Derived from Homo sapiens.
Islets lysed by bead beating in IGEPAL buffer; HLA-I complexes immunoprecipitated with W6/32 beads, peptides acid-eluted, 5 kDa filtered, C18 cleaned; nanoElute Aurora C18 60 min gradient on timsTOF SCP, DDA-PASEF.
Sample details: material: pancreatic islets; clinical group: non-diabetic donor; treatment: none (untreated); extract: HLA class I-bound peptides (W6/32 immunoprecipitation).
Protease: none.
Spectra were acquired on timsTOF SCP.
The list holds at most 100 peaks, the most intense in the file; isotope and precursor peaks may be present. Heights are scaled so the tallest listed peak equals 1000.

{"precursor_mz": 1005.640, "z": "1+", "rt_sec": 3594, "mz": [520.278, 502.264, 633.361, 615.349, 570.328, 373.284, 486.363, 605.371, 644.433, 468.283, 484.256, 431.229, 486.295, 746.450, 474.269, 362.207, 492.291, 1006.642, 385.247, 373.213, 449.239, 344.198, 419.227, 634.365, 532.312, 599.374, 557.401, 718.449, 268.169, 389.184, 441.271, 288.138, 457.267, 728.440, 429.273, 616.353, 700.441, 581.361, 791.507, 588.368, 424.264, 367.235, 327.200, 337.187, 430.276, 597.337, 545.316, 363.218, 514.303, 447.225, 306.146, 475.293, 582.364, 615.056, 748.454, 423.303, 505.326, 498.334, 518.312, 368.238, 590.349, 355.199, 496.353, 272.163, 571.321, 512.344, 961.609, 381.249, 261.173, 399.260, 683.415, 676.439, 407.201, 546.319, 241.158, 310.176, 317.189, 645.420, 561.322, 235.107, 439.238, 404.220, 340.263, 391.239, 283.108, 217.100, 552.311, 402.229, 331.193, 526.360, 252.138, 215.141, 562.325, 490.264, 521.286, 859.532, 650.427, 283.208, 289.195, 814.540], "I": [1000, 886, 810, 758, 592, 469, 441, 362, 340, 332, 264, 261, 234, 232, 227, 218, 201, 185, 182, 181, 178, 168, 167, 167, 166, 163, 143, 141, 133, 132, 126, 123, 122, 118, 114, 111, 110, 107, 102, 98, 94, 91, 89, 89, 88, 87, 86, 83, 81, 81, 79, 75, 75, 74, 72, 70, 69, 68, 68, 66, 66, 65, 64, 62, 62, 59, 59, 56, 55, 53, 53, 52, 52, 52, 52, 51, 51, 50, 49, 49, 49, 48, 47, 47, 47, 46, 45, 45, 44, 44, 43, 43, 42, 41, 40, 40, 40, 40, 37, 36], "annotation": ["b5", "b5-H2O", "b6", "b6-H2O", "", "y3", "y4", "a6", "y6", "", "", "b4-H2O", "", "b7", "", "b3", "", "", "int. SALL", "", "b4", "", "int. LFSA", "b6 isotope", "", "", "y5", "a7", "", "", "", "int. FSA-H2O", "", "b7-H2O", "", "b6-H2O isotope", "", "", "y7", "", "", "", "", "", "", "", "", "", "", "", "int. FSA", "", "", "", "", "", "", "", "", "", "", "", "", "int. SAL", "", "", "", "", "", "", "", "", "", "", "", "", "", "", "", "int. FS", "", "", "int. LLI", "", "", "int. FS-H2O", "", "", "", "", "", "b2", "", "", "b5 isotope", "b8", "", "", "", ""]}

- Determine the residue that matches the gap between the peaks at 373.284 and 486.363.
  The separation is 113.079, consistent with leucine or isoleucine (L/I) at residue mass 113.084.

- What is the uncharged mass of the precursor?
  1004.633 Da, from (m/z − 1.00728) × 1.

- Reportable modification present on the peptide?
  The answer is no.

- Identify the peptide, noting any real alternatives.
    TLFSALLIK: very strong, 99%

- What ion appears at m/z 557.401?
  Peak m/z 557.401 -> y5: the last 5 residues (ALLIK), charge 1+.

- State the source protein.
  X-ray repair cross-complementing protein 6 (XRCC6, P12956), residues 380 to 388.